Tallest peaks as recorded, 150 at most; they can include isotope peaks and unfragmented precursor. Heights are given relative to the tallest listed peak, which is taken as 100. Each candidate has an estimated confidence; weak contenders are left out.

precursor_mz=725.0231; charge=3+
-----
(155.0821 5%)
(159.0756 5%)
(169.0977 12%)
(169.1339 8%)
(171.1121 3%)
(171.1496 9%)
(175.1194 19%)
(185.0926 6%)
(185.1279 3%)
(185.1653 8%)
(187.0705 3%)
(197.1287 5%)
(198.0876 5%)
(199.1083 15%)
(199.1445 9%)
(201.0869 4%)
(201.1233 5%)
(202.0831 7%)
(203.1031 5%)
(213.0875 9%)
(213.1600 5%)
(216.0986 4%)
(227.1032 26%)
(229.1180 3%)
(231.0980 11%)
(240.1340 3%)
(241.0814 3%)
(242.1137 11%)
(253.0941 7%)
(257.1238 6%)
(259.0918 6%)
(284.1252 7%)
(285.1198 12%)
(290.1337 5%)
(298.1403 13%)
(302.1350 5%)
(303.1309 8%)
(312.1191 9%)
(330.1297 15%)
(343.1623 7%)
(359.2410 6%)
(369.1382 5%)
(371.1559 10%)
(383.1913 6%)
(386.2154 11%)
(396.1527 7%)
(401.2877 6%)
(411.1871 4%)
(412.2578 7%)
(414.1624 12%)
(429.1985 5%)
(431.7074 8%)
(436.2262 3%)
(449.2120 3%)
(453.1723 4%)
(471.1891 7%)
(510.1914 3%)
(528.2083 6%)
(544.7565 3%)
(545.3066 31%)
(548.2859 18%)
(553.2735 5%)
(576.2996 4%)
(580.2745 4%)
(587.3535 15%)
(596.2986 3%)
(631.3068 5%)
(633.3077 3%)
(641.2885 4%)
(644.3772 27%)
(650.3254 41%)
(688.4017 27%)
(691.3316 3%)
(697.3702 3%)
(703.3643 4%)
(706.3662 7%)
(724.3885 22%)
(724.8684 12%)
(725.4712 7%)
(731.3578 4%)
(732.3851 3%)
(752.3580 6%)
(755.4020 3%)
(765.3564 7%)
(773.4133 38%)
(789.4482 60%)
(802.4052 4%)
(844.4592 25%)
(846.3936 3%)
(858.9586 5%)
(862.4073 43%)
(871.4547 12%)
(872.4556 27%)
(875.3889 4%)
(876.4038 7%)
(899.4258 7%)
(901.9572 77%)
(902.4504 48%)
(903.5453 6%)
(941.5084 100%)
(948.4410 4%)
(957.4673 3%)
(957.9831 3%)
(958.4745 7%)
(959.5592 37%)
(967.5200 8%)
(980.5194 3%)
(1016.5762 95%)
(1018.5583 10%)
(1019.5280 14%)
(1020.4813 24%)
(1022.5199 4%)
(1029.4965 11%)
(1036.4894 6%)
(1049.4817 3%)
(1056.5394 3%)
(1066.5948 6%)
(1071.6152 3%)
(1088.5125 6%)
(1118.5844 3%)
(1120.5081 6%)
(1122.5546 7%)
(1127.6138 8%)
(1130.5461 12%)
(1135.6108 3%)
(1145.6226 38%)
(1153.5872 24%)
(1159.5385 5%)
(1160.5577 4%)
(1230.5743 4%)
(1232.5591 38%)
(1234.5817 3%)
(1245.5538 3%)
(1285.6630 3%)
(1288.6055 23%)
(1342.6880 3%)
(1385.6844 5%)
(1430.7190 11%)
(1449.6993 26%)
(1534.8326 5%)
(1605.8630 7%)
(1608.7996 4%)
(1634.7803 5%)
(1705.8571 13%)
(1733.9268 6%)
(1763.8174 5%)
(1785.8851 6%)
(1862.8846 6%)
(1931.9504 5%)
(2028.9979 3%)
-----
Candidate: SGPEPPRPSDPDPAEVGEALR
Conf.: firm
Next best: none found
Mods: none
Molecular formula: C92H145N27O34
Share of listed intensity explained: 32%
From protein: PE-PGRS family protein (SRIMR7_37670, A0ABY3ZEU9)
Organism: Streptomyces rimosus
Stretches of unproven order: S1-G2, R7-D10, G17-E18, A19-L20
Ion assignments:
175.12 → y1+
242.11 → b3+
284.13 → internal-GPE
298.14 → internal-PAE
343.16 → a4+
359.24 → y3+
371.16 → b4+
545.31 → y5+
553.27 → internal-PRPSD
644.38 → y6+
650.33 → internal-PPRPSD
755.40 → y7-H2O+
765.36 → b15++
773.41 → y7+
844.46 → y8+
901.96 → y17++
941.51 → y9+
957.47 → y18-H2O++
1020.48 → b10+
1056.54 → y10+
1153.59 → y11+
1232.56 → b12+
1608.80 → y15+
1705.86 → y16+
1785.89 → y17-NH3+
1931.95 → y18+
2029.00 → y19+

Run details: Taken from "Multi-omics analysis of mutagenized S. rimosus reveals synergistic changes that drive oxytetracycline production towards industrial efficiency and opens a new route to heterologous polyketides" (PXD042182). Taxon: Streptomyces rimosus subsp. rimosus. Conditions of this sample: material: cells. The sample was digested using trypsin. MS used: Q Exactive HF. Note that fragments of known charge are reported as if singly charged.